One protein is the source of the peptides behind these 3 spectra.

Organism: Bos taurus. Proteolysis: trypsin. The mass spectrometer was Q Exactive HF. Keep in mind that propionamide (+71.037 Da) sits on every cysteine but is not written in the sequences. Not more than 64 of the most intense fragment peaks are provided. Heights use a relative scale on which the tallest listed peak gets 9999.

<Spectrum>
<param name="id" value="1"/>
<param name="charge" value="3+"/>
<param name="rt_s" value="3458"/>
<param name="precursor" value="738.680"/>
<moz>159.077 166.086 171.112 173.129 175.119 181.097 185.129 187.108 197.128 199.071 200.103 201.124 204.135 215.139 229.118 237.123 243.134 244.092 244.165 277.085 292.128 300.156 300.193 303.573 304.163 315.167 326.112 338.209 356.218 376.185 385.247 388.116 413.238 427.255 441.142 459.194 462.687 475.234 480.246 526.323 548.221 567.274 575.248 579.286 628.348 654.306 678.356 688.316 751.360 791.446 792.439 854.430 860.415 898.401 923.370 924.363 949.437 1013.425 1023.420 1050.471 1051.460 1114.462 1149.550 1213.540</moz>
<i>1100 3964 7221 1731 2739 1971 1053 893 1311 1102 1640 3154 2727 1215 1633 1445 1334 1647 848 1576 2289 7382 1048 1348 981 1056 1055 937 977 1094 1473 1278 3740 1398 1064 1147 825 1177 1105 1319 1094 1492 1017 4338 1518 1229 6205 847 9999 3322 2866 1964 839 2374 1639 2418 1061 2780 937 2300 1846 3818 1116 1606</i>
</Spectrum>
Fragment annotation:
ion	m/z
y2 +GK	204.135
y4 +FE	480.246
y5 +S	567.274
y6 +S	654.306
y7 +P	751.360
y7^2+	376.185
y8 +M(+15.99)	898.401
y9 +D	1013.425
y10 +T	1114.462
y11 +V	1213.540
b2 +AV	171.112
b3 +E	300.156
b4 +I	413.238
b5 +L	526.323
y2-17	187.108
y3-18	315.167
y10-64	1050.471
y17-17^2+	949.437
a4	385.247
internal-EIL-18	338.209
internal-EIL	356.218
internal-EILA	427.255
Peptide: AVEILAQEM(+15.99)VTDM(+15.99)PSSFEGK (99%)

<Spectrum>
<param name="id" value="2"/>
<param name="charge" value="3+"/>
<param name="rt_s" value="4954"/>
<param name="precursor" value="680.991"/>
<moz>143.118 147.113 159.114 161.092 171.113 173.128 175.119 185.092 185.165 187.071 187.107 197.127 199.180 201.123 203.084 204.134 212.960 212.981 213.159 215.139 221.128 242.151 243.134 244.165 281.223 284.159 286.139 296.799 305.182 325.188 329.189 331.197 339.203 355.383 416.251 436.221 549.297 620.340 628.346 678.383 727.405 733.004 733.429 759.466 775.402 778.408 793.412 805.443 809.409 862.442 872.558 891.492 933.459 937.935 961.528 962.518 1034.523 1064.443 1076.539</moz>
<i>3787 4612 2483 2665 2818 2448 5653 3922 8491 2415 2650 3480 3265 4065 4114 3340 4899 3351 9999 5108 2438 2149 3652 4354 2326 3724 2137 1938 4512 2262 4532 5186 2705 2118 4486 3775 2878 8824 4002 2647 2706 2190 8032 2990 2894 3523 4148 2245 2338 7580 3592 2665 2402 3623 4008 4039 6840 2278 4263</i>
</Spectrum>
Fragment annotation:
ion	m/z
y1 +K	147.113
y2 +G	204.134
y3 +T	305.182
y4 +M	436.221
y6 +AL	620.340
y7 +L	733.429
y9 +DL	961.528
b2 +AD	187.071
y2-17	187.107
Peptide: ADCTITMADSDLLALMTGK (99%)

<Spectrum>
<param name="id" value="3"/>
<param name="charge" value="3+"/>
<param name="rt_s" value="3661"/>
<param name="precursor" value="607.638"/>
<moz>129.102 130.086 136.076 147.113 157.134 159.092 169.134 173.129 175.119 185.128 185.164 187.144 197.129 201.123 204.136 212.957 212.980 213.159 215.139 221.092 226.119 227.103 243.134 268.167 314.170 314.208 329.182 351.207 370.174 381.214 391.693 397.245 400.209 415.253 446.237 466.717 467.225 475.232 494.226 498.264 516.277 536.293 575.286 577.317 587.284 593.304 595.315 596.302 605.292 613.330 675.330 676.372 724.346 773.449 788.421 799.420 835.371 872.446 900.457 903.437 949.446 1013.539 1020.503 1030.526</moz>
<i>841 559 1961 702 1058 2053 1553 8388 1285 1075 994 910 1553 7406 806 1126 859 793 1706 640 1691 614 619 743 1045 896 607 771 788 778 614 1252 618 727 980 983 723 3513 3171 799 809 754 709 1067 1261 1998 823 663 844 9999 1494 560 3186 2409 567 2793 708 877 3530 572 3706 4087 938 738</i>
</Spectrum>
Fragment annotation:
ion	m/z
y1 +K	147.113
y2 +G	204.136
y5 +GNA	446.237
y6 +F	593.304
y7 +M	724.346
y9 +PQ	949.446
y9^2+	475.232
y10 +A	1020.503
b2 +YG	221.092
b6	605.292
b9 +PVA	872.446
y1-18	129.102
y1-17	130.086
y8-17	835.371
y9-17^2+	466.717
b6-18	587.284
internal-PVA	268.167
internal-PSPV	381.214
imm(Y)	136.076
Peptide: YGLSPSPVAPQMFGNAGK (99%)

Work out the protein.
Sterol carrier protein 2 (SCP2, P07857).

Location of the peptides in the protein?
YGLSPSPVAPQMFGNAGK (150-167), AVEILAQEMVTDMPSSFEGK (250-269), ADCTITMADSDLLALMTGK (489-507).

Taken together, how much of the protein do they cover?
10% coverage, from 57 of 543 residues.